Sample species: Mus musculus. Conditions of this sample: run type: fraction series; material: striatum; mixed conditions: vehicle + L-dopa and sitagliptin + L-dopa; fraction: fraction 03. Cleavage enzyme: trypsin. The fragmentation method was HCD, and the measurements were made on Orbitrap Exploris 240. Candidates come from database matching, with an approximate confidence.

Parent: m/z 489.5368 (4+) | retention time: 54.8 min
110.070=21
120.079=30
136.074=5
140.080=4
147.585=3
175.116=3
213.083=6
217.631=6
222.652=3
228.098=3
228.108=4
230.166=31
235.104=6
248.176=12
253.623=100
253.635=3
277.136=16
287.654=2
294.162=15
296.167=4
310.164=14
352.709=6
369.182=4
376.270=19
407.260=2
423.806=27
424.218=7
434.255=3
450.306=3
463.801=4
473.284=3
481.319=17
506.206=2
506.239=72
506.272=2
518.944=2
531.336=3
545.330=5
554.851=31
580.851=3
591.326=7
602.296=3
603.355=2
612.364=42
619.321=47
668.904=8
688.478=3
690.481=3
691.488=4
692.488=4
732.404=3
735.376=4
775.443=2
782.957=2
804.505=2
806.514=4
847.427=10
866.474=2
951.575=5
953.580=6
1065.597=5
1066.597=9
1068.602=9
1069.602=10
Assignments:
376.270	y1 +K[TMT6plex]
423.806	y3^2+ +K[TMT6plex]L
481.319	y4^2+ +D
554.851	y5^2+ +F
612.364	y6^2+ +D
668.904	y7^2+ +I
782.957	y9^2+ +DL
294.162	b2 +HR
147.585	b2^2+
506.239	b4 +PD
253.623	b4^2+
619.321	b5 +L
310.164	b5^2+
732.404	b6 +I
847.427	b7 +D
424.218	b7^2+
603.355	y6-18^2+
277.136	b2-17
602.296	b5-17
591.326	a5
213.083	PD internal
369.182	RPD internal
473.284	DK[TMT6plex] internal
735.376	DFDK[TMT6plex] internal
110.070	imm. H
120.079	imm. F
230.166	intact tag
Possible sequences:
1. HRPDLIDFDK[TMT6plex]LK[TMT6plex] | 99%
PTMs: a TMT 6/10/11-plex tag on K10 and a TMT 6/10/11-plex tag on K12
Elemental formula: C84[13C]8H149N21[15N]2O23
Matched intensity: 77%